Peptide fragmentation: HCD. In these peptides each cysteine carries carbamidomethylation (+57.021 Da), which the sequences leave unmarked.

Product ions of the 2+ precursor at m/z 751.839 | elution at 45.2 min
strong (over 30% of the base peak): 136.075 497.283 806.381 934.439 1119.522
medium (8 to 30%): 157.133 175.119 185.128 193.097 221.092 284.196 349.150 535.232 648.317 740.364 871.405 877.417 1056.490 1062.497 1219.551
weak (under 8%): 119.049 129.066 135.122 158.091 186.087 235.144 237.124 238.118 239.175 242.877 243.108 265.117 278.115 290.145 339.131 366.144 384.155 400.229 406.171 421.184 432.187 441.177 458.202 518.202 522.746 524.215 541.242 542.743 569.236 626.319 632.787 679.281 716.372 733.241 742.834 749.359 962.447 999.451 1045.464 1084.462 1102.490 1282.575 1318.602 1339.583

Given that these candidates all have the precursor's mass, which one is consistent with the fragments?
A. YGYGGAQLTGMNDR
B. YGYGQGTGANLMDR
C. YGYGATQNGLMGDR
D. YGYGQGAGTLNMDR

It is D, YGYGQGAGTLNMDR.

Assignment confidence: firm
Matched peaks:
175.119 y1
290.145 y2
421.184 y3
535.232 y4
648.317 y5
749.359 y6
806.381 y7
877.417 y8
934.439 y9
1062.497 y10
1119.522 y11
1282.575 y12
1339.583 y13
221.092 b2
384.155 b3
441.177 b4
569.236 b5
158.091 y1-17
518.202 y4-17
1045.464 y10-17
522.746 y10-18^2
1102.490 y11-17
632.787 y12-18^2
366.144 b3-18
679.281 b7-18
193.097 a2
541.242 a5
742.834 prec-18^2
129.066 int GA
186.087 int GQ
243.108 int GQG
278.115 int GYG
349.150 int YGQ
406.171 int GYGQ
136.075 immonium Y